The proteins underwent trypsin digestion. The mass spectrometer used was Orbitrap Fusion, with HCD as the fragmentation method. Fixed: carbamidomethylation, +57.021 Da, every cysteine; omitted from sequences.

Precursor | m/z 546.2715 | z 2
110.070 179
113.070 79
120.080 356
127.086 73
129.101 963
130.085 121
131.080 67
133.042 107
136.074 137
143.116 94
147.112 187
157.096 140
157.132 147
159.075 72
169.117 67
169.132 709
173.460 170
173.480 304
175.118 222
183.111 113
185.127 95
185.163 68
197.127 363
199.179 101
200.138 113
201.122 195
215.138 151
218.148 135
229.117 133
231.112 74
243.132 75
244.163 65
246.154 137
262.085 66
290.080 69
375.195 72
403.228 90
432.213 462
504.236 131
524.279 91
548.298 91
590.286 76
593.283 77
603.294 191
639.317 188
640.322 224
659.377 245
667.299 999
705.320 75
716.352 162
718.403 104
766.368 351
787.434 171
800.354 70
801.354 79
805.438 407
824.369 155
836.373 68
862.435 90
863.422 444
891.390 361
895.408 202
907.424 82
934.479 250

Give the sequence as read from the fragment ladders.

The uncharged mass of the precursor at m/z 546.2715 (2+) is 1090.528 Da.

y-ion series, C-terminus onward, starting at 19.018 (water plus a proton):
y1 175.118: +156.100 = R
y2 246.154: +71.036 = A
y3 375.195: +129.041 = E
y4 504.236: +129.041 = E
y5 667.299: +163.063 = Y
y6 766.368: +99.069 = V
y7 863.422: +97.054 = P
From the last y ion to the intact peptide (MH+): 228.11 = a gap that may be D + L/I, or E + V (this step gives no order)

Reading, N- to C-terminus: (228.11 Da)PVYEEAR (unresolved stretches are given as masses).

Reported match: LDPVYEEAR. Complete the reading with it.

228.11 = LD (calculated 228.111)
The peptide's calculated mass is 1090.529 Da.

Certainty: near certain, 99%
Peak assignments: 667.299 (y5); 432.213 (y7(2+)); 863.422 (y7); 766.368 (y6); 175.118 (y1); 201.122 (a2); 136.074 (Imm-Y); 246.154 (y2); 229.117 (b2); 504.236 (y4); 375.195 (y3)